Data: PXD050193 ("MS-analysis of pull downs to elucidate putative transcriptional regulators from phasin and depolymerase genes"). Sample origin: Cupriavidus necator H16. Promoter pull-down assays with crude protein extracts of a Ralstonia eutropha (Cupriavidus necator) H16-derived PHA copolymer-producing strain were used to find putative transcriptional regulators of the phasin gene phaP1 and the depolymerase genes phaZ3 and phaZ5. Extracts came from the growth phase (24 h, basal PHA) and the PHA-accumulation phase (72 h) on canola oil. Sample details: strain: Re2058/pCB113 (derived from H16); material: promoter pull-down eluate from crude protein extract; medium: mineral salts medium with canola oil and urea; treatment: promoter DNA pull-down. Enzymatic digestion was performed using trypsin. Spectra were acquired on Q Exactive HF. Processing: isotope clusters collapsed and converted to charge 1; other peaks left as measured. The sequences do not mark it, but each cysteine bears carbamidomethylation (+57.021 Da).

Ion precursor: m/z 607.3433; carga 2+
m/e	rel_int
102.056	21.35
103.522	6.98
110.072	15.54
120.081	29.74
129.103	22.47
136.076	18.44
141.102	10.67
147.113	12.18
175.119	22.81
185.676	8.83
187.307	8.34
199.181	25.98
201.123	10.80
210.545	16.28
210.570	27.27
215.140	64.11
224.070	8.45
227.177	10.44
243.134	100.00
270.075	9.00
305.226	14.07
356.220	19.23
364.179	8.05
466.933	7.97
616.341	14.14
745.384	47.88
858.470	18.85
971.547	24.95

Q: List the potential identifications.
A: LELIEQEIAR
ID confidence: very high, 99%
Alternatives: none close

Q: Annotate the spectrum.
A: 102.056 -> imm. E, 175.119 -> y1, 199.181 -> int LI-CO, 215.140 -> a2, 227.177 -> int LI, 243.134 -> b2, 356.220 -> b3, 616.341 -> y5, 745.384 -> y6, 858.470 -> y7, 971.547 -> y8

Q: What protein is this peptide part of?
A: Chaperone protein ClpB (clpB1, Q0K9H5), residues 440 to 449.

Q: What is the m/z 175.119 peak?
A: At m/z 175.119 the ion is y1, which denotes the last residue (R), charge 1+.